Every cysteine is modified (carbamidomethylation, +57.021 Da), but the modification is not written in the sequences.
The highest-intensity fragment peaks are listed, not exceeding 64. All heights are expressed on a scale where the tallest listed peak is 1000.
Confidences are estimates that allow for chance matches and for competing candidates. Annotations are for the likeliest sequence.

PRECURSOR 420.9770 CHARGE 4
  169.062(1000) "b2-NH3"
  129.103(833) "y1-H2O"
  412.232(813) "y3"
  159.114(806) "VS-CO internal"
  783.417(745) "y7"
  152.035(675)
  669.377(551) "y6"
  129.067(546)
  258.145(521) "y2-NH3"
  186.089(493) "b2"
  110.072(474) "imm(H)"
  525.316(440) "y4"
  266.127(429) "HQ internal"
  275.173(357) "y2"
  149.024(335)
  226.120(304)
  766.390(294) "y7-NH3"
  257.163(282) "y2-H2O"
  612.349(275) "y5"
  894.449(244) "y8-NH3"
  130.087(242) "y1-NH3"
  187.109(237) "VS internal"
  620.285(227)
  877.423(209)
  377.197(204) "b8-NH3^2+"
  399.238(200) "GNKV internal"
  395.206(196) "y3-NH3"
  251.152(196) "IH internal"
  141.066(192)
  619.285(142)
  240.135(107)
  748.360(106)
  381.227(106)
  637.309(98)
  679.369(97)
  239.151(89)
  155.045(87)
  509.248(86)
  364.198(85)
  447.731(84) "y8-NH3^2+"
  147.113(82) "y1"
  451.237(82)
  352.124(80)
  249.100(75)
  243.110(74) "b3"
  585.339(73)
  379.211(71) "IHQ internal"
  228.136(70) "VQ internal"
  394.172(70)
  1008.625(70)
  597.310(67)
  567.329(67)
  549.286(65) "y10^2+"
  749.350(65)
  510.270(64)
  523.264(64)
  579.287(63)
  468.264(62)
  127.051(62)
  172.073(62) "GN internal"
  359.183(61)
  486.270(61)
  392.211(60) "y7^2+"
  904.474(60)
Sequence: GQGNKVSVQNGSIHQK [almost certain, 99%]
PTMs: none
Explained intensity: 69%
Bonds covered: 10 of 15
Protein match: YTH domain-containing family protein 3 (YTHDF3, Q7Z739)
Residues: 12-27
Species: Homo sapiens
Precursor neutral mass: 1679.879 Da
Order not fixed by the main ion series: G1-Q2, N4-V6, S7-Q9

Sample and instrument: The origin of the sample is Homo sapiens. Proteolytic enzyme: trypsin. Fragmentation method: HCD.